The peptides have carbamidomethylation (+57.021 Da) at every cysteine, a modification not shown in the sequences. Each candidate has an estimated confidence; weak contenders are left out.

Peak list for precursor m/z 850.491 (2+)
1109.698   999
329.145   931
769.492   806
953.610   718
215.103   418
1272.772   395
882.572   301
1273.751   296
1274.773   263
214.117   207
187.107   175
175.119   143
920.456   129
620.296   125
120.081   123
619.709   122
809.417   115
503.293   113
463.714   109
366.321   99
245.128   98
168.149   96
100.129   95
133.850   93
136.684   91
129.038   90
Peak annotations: y_1 +R = 175.12; y_7 = 769.49; y_8 +I = 882.57; y_9 +A = 953.61; y_11 +GV = 1109.70; y_12 +Y = 1272.77; b_2 +DV = 215.10; b_3 +N = 329.15; a_2 = 187.11; internal-VN = 214.12
Candidates:
- DVNVYGVAIPTILGIR [0.99]
Elemental formula: C78H130N20O22
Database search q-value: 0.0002
Source protein: Inositol hexakisphosphate (Tb08.28L1.520, Q57YX2)
Location: 1142-1157
Protein's organism: Trypanosoma brucei
Residues whose order the peaks leave open: D1-V2, G6-V7, P10-I15

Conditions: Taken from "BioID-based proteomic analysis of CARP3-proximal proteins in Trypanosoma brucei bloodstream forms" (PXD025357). The sample comes from Trypanosoma brucei. Sample details: material: cells; time: bloodstream form. Proteins were digested with trypsin. The mass spectrometer used for acquisition was Q Exactive. Fragments with a clear isotope pattern were recalculated as singly charged ions.